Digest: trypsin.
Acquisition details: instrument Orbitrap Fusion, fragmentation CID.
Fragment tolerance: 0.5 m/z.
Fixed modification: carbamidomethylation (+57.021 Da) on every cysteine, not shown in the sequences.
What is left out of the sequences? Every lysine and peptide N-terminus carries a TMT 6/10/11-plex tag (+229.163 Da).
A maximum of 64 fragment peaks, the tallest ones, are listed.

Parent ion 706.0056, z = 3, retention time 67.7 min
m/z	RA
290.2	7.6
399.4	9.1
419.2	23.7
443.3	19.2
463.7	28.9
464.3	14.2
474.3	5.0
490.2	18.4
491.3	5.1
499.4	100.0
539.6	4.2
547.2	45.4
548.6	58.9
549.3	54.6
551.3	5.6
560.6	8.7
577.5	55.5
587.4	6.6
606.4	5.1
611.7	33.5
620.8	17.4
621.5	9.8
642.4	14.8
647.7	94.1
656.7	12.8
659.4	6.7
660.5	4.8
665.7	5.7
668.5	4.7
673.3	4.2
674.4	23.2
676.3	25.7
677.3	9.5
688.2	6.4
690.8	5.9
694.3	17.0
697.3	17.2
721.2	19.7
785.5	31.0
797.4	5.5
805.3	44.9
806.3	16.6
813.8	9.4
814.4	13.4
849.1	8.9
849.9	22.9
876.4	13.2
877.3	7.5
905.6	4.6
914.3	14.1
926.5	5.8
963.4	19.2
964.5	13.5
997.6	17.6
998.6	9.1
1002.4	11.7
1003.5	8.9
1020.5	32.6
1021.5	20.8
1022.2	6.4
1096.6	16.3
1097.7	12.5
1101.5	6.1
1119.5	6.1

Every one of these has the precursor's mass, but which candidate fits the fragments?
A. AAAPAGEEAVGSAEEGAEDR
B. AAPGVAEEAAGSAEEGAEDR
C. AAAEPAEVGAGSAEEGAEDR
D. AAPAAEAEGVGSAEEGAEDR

Best fit: A
Ion matches (b and y): 19 for A, 10 for B, 11 for C and 14 for D.

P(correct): 0.99
Assignments: y2 290.2 | y3 419.2 | b3 443.3 | y4 490.2 | y4 isotope 491.3 | b9^2+ 499.4 | y5 547.2 | b10^2+ 548.6 | y11-18^2+ 551.3 | y11^2+ 560.6 | b11^2+ 577.5 | b12-18^2+ 611.7 | b12^2+ 620.8 | b13-18^2+ 647.7 | b13^2+ 656.7 | b6 668.5 | y6 676.3 | y6 isotope 677.3 | b14^2+ 721.2 | b15^2+ 785.5 | b7 797.4 | y7 805.3 | y7 isotope 806.3 | b16^2+ 813.8 | y8 876.4 | y8 isotope 877.3 | b18^2+ 914.3 | b8 926.5 | y9 963.4 | y9 isotope 964.5 | b9 997.6 | b9 isotope 998.6 | y10 1020.5 | y10 isotope 1021.5 | b10 1096.6 | b10 isotope 1097.7 | y11-18 1101.5 | y11 1119.5